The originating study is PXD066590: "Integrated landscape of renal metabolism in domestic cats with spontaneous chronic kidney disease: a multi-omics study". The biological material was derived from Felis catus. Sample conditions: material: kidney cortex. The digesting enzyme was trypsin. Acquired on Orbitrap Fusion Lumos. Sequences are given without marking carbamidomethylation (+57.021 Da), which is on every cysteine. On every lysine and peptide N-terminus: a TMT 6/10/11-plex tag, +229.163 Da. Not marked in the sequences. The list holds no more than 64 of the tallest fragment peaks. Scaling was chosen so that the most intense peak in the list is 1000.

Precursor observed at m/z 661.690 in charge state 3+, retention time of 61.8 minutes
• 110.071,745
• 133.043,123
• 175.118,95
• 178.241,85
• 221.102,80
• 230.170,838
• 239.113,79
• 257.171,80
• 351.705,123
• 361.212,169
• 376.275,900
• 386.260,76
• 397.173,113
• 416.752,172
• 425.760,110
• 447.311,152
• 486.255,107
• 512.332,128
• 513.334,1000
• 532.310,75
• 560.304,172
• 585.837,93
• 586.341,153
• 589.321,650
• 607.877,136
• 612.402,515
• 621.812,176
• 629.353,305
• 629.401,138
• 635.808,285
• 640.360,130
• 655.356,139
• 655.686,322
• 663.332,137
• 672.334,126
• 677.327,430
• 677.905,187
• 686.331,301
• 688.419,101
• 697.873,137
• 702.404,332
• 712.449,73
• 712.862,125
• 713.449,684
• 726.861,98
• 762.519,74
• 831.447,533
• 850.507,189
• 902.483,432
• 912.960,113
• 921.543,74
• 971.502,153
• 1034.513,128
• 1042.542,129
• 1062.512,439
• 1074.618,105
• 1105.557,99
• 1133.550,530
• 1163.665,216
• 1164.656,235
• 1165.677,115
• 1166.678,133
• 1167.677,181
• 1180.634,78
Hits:
1. MIDIEACAHTVHK: 99%
Modified residues: only the fixed ones | Calculated monoisotopic mass: 1982.0483 Da | Explained intensity: 69% | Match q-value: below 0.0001 | Observed mass: 1982.048 Da
Assignments: 513.33 (y2); 376.28 (y1); 230.17 (whole tag); 110.07 (imm. H); 713.45 (y4); 589.32 (b3); 831.45 (b5); 1133.55 (b8); 612.40 (y3); 1062.51 (b7); 902.48 (b6); 677.33 (b10-H2O^2); 702.40 (b4); 655.69 (parent-H2O^3); 686.33 (b10^2); 635.81 (b9^2); 850.51 (y5); 416.75 (y5-H2O^2); 361.21 (b1); 697.87 (y10^2); 1034.51 (a7); 133.04 (imm. C(cam)); 425.76 (y5^2); 1105.56 (a8); 726.86 (b11-H2O^2); 257.17 (y2^2); 221.10 (int. HT-H2O); 239.11 (int. HT); 921.54 (y6)